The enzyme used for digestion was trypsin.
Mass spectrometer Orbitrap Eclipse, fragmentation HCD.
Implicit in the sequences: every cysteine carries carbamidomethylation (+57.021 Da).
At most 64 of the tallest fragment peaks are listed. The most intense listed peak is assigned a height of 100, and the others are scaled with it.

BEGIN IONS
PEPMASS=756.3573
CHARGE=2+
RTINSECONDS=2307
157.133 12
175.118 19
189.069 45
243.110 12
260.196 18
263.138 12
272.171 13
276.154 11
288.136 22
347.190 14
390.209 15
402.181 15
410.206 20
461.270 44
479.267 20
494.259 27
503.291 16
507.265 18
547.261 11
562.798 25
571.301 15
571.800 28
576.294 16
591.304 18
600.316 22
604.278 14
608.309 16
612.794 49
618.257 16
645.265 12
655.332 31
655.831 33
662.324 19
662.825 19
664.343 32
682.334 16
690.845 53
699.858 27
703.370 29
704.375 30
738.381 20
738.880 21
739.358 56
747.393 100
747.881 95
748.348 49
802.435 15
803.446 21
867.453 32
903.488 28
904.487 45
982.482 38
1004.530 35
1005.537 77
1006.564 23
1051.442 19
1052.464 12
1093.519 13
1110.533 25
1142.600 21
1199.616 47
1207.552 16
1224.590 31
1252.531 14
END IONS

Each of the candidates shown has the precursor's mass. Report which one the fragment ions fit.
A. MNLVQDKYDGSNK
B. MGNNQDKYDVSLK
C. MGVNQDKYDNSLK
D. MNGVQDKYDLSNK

The answer is MGVNQDKYDNSLK, option C. For the b and y ions, the match counts are 1 for A, 5 for B, 17 for C and 10 for D.

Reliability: high, 99%
Labelled peaks: b2 = 189.069, y2 = 260.196, b3 = 288.136, b4 = 402.181, y4 = 461.270, y9-17^2 = 547.261, y5 = 576.294, y10-17^2 = 604.278, y10^2 = 612.794, b11-17^2 = 618.257, b6 = 645.265, y11^2 = 662.324, y11^2+i = 662.825, y12-17^2 = 682.334, y12^2 = 690.845, y6 = 739.358, y7 = 867.453, y8 = 982.482, b9 = 1051.442, y9-17 = 1093.519, y9 = 1110.533, y10-17 = 1207.552, y10 = 1224.590, b11 = 1252.531